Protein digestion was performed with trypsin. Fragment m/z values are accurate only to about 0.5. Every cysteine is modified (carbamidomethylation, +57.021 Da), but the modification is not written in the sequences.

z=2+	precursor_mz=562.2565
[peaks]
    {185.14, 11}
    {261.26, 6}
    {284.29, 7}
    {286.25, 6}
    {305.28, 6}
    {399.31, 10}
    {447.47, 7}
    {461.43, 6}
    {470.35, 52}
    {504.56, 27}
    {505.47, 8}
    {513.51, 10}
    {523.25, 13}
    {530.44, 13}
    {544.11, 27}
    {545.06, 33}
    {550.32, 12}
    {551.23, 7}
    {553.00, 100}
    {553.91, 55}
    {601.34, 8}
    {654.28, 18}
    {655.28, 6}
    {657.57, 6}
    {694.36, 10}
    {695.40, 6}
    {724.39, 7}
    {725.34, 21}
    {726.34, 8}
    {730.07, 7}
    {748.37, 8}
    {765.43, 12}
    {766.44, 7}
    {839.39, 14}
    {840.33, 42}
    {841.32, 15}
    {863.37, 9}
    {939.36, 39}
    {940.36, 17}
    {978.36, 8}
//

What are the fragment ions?
y2 (261.26), y4 (523.25), y5 (654.28), y6 (725.34), y7 (840.33), y8 (939.36), b2 (185.14), b3 (284.29), b4 (399.31), b6 (601.34), b7 (748.37), b8 (863.37), b5 or y8++ (470.35), precursor-H2O++ (553.00), y5 isotope (655.28), y6 isotope (726.34), y7 isotope (841.32), y8 isotope (940.36)

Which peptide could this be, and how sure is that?
1. LAVDAMM(+15.99)DNK 0.90

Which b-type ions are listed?
b2, b3, b4, b6, b7 and b8.

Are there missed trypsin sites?
Missed cleavages: none.

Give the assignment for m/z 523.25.
m/z 523.25, ion y4, the last 4 residues (MDNK), charge 1+.